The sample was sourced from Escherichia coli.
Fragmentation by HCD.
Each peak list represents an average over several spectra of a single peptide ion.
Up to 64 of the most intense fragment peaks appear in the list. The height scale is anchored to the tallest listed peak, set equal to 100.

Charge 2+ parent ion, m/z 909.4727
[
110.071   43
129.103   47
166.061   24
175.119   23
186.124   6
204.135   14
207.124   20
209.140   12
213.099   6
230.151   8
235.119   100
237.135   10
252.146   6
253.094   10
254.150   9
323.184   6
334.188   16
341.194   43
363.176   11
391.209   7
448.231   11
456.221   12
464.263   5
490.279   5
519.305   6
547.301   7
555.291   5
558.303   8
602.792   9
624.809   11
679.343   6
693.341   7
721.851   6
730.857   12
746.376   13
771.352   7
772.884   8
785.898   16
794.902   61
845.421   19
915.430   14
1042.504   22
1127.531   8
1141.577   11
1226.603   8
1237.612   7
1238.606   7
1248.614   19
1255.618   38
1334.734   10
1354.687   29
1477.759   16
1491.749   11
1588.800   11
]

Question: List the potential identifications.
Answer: TKPHVNVGTIGHVDHGK, carrying a sodium ion in place of a proton (+21.982 Da) at an undetermined site (confidence 99%)

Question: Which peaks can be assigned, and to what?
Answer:
* 204.135 = y2
* 341.194 = y3
* 771.352 = y7
* 1042.504 = y10
* 1141.577 = y11
* 1255.618 = y12
* 1354.687 = y13
* 1491.749 = y14
* 746.376 = y14 2+
* 1588.800 = y15
* 794.902 = y15 2+
* 230.151 = b2
* 464.263 = b4
* 1477.759 = b14
* 129.103 = y1-H2O
* 186.124 = y2-H2O
* 323.184 = y3-H2O
* 1237.612 = y12-H2O
* 785.898 = y15-H2O 2+
* 207.124 = int(PH-CO)
* 209.140 = int(HV-CO)
* 235.119 = int(PH)
* 237.135 = int(HV)
* 334.188 = int(PHV)
* 448.231 = int(PHVN)
* 547.301 = int(PHVNV)
* 110.071 = H immonium
* 1238.606 = y12-H2O isotope

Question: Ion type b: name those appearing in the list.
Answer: b2, b4 and b14.

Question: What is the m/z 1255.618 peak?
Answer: The identity of the m/z 1255.618 peak is y12: the last 12 residues (NVGTIGHVDHGK), charge 1+.

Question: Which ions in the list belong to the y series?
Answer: y2, y3, y7, y10, y11, y12, y13, y14 and y15.